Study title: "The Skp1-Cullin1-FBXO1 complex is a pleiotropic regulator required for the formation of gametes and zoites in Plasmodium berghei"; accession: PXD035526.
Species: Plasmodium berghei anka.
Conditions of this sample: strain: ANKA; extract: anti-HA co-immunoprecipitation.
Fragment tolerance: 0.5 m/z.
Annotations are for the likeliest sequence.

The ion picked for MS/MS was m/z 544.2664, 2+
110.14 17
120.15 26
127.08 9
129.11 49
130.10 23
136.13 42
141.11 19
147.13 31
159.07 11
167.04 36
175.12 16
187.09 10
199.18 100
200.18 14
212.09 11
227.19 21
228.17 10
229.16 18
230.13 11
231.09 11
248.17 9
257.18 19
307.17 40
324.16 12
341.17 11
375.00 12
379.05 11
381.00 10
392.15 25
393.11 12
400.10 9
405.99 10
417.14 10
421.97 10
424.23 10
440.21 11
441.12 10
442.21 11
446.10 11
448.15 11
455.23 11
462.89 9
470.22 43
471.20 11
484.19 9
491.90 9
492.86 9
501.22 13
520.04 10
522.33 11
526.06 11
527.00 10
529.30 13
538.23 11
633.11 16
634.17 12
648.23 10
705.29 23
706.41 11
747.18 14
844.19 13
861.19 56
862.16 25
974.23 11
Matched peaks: y1-H2O (129.11), imm Y (136.13), y1 (147.13), a2 (199.18), b2 (227.19), y2 (307.17), b3-NH3 (324.16), b3 (341.17), b4 (455.23), y3 (470.22), y3 13C (471.20), y5 (747.18), y6 (861.19), y6 13C (862.16)
Best match: LINNYYC(+57.02)K (0.99)
PTMs: carbamidomethylation on C7
Elemental formula: C49H74N12O14S
Error: +1.3 ppm
Bonds covered: 6 of 7